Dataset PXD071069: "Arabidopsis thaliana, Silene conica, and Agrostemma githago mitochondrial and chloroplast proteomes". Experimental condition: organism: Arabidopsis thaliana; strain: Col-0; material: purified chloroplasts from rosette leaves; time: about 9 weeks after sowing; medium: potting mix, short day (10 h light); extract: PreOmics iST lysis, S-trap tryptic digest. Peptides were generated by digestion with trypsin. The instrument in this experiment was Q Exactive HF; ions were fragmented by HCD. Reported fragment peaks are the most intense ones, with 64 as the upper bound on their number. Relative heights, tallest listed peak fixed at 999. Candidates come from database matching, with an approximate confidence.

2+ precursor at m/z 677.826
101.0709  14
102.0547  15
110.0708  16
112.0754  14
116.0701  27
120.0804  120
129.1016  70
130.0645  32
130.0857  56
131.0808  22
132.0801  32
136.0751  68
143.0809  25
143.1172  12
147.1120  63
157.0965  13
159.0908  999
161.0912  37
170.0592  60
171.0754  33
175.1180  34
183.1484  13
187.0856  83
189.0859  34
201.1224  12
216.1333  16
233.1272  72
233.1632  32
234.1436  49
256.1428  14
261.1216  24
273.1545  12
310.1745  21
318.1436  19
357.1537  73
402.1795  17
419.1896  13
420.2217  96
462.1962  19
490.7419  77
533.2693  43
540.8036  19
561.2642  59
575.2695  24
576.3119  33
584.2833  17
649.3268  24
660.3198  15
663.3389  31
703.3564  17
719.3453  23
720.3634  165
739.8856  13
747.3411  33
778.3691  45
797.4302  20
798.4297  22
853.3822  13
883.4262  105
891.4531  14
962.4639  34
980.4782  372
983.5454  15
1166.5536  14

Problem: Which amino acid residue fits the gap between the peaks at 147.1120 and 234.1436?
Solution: Taking the difference yields 87.0316, in agreement with serine (S), residue mass 87.0320.

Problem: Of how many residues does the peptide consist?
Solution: It contains 12 residues.

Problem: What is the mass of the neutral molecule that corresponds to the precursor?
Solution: Mass (neutral) 1353.637 Da, computed as (m/z − 1.00728) × 2.

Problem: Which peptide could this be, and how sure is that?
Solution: STWPYGSGVWSK, probability 0.99

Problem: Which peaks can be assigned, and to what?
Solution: 129.1016 [y1-H2O] | 130.0857 [y1-NH3] | 136.0751 [imm. Y] | 147.1120 [y1] | 157.0965 [int(GV)] | 159.0908 [imm. W] | 161.0912 [a2] | 171.0754 [b2-H2O] | 189.0859 [b2] | 216.1333 [y2-H2O] | 233.1272 [int(PY-CO)] | 234.1436 [y2] | 261.1216 [int(PY)] | 318.1436 [int(PYG)] | 357.1537 [b3-H2O] | 420.2217 [y3] | 462.1962 [int(PYGSG)] | 490.7419 [y9^2] | 561.2642 [int(PYGSGV)] | 575.2695 [y10-NH3^2] | 576.3119 [y5] | 663.3389 [y6] | 720.3634 [y7] | 883.4262 [y8] | 962.4639 [y9-H2O] | 980.4782 [y9] | 1166.5536 [y10]

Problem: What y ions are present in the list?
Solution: y1, y2, y3, y5, y6, y7, y8, y9 and y10.